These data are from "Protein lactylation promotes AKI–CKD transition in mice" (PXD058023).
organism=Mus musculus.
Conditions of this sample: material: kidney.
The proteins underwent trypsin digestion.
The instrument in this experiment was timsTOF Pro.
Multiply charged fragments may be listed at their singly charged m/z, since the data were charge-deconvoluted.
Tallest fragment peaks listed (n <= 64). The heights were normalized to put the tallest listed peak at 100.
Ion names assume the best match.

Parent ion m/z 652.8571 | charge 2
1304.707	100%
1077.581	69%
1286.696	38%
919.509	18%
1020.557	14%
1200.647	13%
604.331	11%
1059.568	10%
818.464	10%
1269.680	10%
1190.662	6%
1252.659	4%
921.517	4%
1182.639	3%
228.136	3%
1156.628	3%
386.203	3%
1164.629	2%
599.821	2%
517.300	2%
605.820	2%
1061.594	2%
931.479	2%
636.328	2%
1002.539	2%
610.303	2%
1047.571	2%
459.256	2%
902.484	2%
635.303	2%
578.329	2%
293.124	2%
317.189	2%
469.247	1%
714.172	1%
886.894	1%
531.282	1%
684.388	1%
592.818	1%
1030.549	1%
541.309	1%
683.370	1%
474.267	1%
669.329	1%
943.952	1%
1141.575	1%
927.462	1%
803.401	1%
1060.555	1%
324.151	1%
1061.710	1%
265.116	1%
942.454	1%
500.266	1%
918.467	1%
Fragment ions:
ion	m/z
b2	228.14
b4	386.20
b5-18	469.25
y4-17	500.27
y4	517.30
y5	604.33
b6-18	683.37
y6	818.46
y7-17	902.48
y7	919.51
y8-18	1002.54
y8	1020.56
b9	1030.55
y9-18	1059.57
y9-17	1060.56
y9	1077.58
b10-17	1141.58
y10	1190.66
prec	1304.71
Possible sequences:
#1 NLGTTK(hib)SELQK - fairly confident
Molecular formula: C55H97N15O21
Mass error: +1.0 ppm
Intensity explained: 68%
Protein match: Nucleotide sugar transporter SLC35B4 (Slc35b4, Q8CIA5)
Protein positions: 316-326
Organism: Mus musculus
Residues the ladder does not order: E8-L9, Q10-K11